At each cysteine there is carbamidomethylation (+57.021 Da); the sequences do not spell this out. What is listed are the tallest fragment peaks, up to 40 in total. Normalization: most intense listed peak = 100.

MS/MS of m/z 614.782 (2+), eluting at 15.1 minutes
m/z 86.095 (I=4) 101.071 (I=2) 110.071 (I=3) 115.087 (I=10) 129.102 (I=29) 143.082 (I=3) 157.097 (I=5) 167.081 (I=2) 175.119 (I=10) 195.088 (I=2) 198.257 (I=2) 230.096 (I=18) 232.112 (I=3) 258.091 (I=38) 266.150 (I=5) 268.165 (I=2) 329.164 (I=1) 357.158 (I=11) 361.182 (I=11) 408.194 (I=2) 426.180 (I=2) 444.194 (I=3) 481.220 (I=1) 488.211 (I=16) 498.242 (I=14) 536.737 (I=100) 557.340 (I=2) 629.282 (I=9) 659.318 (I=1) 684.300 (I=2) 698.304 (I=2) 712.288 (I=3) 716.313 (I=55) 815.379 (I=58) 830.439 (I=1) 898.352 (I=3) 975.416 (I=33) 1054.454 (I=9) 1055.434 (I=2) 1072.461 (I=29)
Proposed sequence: GVPCVSMHGER - 0.99
Formula: C49H81N17O16S2 | Calculated monoisotopic mass: 1227.5489 Da | Share of listed intensity explained: 91% | Bond coverage: 8 of 10 | From protein: RNA helicase (SMACR_05246, A0A8S8ZUH8) | Measured neutral mass: 1227.549 Da | Stretches of unproven order: G1-V2, G9-E10
Explained peaks: {"110.07": "H immonium", "129.10": "a(2)", "157.10": "b(2)", "175.12": "y(1)", "195.09": "internal HG", "230.10": "internal PC-28", "258.09": "internal PC", "357.16": "internal VPC", "361.18": "y(3)", "408.19": "y(7)^2+", "444.19": "internal PCVS", "481.22": "y(4)-17", "488.21": "y(8)^2+", "498.24": "y(4)", "536.74": "y(9)^2+", "629.28": "y(5)", "698.30": "y(6)-18", "712.29": "internal PCVSMH", "716.31": "y(6)", "815.38": "y(7)", "975.42": "y(8)", "1054.45": "b(10)", "1055.43": "y(9)-17", "1072.46": "y(9)"}

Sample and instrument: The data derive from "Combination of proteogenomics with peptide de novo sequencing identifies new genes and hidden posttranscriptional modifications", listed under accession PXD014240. Biological source: Sordaria macrospora. enzyme=trypsin.